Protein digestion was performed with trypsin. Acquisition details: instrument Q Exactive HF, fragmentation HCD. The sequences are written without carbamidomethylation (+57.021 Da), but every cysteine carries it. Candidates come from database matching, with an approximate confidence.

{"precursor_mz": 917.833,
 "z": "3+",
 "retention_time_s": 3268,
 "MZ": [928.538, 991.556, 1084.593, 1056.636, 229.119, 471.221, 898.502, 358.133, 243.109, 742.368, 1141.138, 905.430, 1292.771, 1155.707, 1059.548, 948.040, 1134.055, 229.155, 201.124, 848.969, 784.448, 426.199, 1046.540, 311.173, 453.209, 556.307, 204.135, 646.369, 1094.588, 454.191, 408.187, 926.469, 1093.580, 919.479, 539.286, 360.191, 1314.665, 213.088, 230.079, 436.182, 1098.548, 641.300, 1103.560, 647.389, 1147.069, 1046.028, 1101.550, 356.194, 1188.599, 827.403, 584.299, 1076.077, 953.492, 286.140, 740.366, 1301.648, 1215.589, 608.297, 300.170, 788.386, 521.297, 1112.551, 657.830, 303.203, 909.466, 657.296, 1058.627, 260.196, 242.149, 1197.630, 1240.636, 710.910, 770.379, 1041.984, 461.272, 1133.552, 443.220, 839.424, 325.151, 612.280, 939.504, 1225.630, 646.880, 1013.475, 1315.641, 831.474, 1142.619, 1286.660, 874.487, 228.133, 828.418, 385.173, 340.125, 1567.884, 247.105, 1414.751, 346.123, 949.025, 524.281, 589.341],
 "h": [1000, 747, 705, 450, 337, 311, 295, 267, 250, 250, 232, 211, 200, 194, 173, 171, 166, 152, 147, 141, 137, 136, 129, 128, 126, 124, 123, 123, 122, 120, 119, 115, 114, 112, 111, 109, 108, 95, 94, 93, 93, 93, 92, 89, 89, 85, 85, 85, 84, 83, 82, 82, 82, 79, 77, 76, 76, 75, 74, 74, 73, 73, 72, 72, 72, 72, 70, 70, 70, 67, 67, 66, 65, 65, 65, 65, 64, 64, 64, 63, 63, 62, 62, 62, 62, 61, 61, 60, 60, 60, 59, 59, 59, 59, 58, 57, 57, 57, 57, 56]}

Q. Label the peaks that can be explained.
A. [(589.34, "y5"), (646.37, "y6 +G"), (831.47, "y8 +GK"), (928.54, "y9 +P"), (1056.64, "y10 +K"), (1155.71, "y11 +V"), (1292.77, "y12 +H"), (646.88, "y12^2"), (710.91, "y13^2 +Q"), (1567.88, "y14 +F"), (784.45, "y14^2"), (848.97, "y15^2 +E"), (898.50, "y16^2 +V"), (948.04, "y17^2 +V"), (991.56, "y18^2 +S"), (1084.59, "y19^2 +W"), (1141.14, "y20^2 +L"), (229.12, "b2 +LD"), (286.14, "b3 +G"), (471.22, "b5 +GQ"), (584.30, "b6 +L"), (770.38, "b7 +W"), (1076.08, "y19-17^2"), (325.15, "b4-18"), (453.21, "b5-18"), (454.19, "b5-17"), (839.42, "b15-18^2"), (201.12, "a2"), (556.31, "a6"), (230.08, "internal-DGG"), (242.15, "internal-QL"), (243.11, "internal-GGQ"), (300.17, "internal-LW"), (356.19, "internal-GGQL"), (358.13, "internal-DGGQ")]

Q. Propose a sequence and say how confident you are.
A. LDGGQLWSVVEFQHVKPGKGPAFVR, probability 99%
Looks chimeric with: INETSDGGASYLQLLEPTREDSAVGK, charge 3, m/z 917.46; its peaks: y2 204.14, b2 228.13, y3 303.20, y5 461.27, y10 1059.55, y13 1414.75